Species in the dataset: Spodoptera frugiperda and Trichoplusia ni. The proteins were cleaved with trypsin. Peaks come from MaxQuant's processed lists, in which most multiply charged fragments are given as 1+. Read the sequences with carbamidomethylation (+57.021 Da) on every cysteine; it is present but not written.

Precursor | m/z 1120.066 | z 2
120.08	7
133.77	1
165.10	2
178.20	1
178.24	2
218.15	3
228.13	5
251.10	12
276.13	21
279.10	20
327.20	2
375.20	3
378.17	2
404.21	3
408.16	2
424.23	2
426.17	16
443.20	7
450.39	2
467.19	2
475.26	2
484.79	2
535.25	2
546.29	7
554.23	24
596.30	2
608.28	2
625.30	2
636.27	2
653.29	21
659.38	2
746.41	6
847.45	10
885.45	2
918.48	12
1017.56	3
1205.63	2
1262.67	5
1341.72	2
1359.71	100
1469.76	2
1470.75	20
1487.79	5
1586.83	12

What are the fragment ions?
218.15 is y2 | 404.21 is y4 | 475.26 is y5 | 546.29 is y6 | 659.38 is y7 | 746.41 is y8 | 847.45 is y9 | 918.48 is y10 | 1017.56 is y11 | 1205.63 is y13 | 1262.67 is y14 | 1359.71 is y15 | 1487.79 is y16 | 1586.83 is y17 | 279.10 is b2 | 426.17 is b3 | 554.23 is b4 | 653.29 is b5 | 1341.72 is y15-H2O | 1469.76 is y16-H2O | 1470.75 is y16-NH3 | 408.16 is b3-H2O | 636.27 is b5-NH3 | 251.10 is a2 | 625.30 is a5 | 228.13 is int QV | 276.13 is int FQ | 327.20 is int QVV | 375.20 is int FQV | 120.08 is Imm-F

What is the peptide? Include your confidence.
DYFQVVQPGSTVATSLAAGEAK, probability 99%

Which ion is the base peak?
The signal at m/z 1359.71 corresponds to y15, namely the last 15 residues (PGSTVATSLAAGEAK), charge 1+.